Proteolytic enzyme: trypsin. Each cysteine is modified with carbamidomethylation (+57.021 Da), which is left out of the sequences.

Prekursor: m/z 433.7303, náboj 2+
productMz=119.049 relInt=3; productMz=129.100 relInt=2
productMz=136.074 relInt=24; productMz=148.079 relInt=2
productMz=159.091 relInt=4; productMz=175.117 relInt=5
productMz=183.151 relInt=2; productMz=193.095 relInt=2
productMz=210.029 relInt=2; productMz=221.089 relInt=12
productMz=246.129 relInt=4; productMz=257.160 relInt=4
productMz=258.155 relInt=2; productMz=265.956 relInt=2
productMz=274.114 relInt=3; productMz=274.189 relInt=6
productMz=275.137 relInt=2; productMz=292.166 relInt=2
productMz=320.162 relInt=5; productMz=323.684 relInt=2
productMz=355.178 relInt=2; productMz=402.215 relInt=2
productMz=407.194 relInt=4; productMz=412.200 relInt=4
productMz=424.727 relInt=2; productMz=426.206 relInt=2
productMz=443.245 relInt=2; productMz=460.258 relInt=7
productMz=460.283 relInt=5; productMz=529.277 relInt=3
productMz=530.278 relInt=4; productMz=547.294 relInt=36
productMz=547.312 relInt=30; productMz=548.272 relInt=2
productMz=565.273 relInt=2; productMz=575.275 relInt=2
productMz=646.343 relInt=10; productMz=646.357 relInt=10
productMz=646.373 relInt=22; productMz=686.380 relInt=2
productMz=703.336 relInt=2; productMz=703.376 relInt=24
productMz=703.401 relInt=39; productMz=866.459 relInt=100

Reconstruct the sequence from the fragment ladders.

In neutral form, the 2+ precursor at m/z 433.7303 has a mass of 865.446 Da.

y series from the C-terminal end, starting value H2O + H+ (19.018):
y1 175.117: +156.099 = R
y2 274.189: +99.072 = V
y3 460.258: +186.069 = W
y4 547.294: +87.036 = S
y5 646.373: +99.079 = V
y6 703.376: +57.003 = G
MH+ exceeds the last y ion by 163.08, corresponding to Y

We read the b series from the N-terminus, starting from a proton (1.007):
b2 221.089: +220.082 = perhaps G + Y (order unknown)
b3 320.162: +99.073 = V
b4 407.194: +87.032 = S
From the end of the b ladder to the whole peptide (MH+, less water): 441.25 = residues not identified by this step

Answer: the peptide is YGVSWVR, with calculated mass 865.445 Da.

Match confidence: 0.99
Fragment ions:
175.117 → y1
274.189 → y2
460.258 → y3
547.294 → y4
646.373 → y5
323.684 → y5(2+)
703.376 → y6
221.089 → b2
320.162 → b3
407.194 → b4
257.160 → y2-17
443.245 → y3-17
529.277 → y4-18
530.278 → y4-17
193.095 → a2
292.166 → a3
424.727 → parent-18(2+)
274.114 → int SW
136.074 → imm(Y)
159.091 → imm(W)